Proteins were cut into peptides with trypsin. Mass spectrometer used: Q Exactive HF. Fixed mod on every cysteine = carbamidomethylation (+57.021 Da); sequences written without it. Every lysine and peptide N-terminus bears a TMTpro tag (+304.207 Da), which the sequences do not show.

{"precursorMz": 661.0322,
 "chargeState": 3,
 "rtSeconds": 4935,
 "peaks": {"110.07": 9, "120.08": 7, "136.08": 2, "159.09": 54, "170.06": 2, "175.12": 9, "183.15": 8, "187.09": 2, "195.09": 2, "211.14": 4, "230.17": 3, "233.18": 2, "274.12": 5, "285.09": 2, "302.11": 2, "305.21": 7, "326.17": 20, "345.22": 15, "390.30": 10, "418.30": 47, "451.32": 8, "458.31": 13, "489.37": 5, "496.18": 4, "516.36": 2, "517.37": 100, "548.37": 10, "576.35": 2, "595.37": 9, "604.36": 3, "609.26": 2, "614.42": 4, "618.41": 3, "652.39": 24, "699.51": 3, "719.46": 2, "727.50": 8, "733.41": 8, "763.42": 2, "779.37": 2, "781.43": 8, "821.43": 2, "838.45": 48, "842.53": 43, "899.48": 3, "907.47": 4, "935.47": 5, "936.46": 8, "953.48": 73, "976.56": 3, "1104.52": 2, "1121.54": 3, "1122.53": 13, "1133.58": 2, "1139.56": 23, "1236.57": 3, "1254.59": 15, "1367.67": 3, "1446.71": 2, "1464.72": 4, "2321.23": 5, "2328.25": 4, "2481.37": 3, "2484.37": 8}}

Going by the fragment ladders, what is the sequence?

The precursor's neutral mass is 1980.075 Da, given m/z 661.0322 and charge 3+.

The y ions, taken from the C-terminus, build up from water plus a proton (19.018):
y1 175.12: +156.10 = R
y3 345.22: +170.10 = a gap that could be A + V, or G + L/I
y4 458.31: +113.09 = L/I
y5 595.37: +137.06 = H
y6 652.39: +57.02 = G
y7 781.43: +129.04 = E
y8 838.45: +57.02 = G
y9 953.48: +115.03 = perhaps D
y10 1139.56: +186.08 = W
y11 1254.59: +115.03 = D
y12 1367.67: +113.08 = L/I
y13 1464.72: +97.05 = P
Subtract the last y ion from the whole peptide (MH+): 516.36 = a gap that could be L/I + V, after taking off the terminal +304.21

b series, read from the N-terminus, starting from a proton (1.007):
b1 418.30: +417.29 = L/I with the terminal +304.21
b2 517.37: +99.07 = V
b3 614.42: +97.05 = P
b4 727.50: +113.08 = L/I
b5 842.53: +115.03 = D

The steps fix LVPLDW[115.03]GEGHL[170.10]R, where a mass stands for residues that they leave open. Read L as L or I.

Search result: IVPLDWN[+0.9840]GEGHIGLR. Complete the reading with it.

Gap 115.03 -> N[+0.9840] (115.027)
Gap 170.10 -> GL (170.106)
Whole peptide: calculated 1980.075 Da, measured 1980.075.

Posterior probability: 99%
Assignments:
m/z 110.07: H immonium
m/z 159.09: W immonium
m/z 175.12: y_1
m/z 183.15: internal PL-CO
m/z 195.09: internal GH
m/z 211.14: internal PL
m/z 274.12: internal DW-CO
m/z 302.11: internal DW
m/z 305.21: tag ion
m/z 326.17: internal PLD
m/z 345.22: y_3
m/z 390.30: a_1
m/z 418.30: b_1
m/z 458.31: y_4
m/z 489.37: a_2
m/z 517.37: b_2
m/z 595.37: y_5
m/z 614.42: b_3
m/z 652.39: y_6
m/z 699.51: a_4
m/z 727.50: b_4
m/z 763.42: y_7-H2O
m/z 781.43: y_7
m/z 821.43: y_8-NH3
m/z 838.45: y_8
m/z 842.53: b_5
m/z 935.47: y_9-H2O
m/z 936.46: y_9-NH3
m/z 953.48: y_9
m/z 1121.54: y_10-H2O
m/z 1122.53: y_10-NH3
m/z 1139.56: y_10
m/z 1236.57: y_11-H2O
m/z 1254.59: y_11
m/z 1367.67: y_12
m/z 1446.71: y_13-H2O
m/z 1464.72: y_13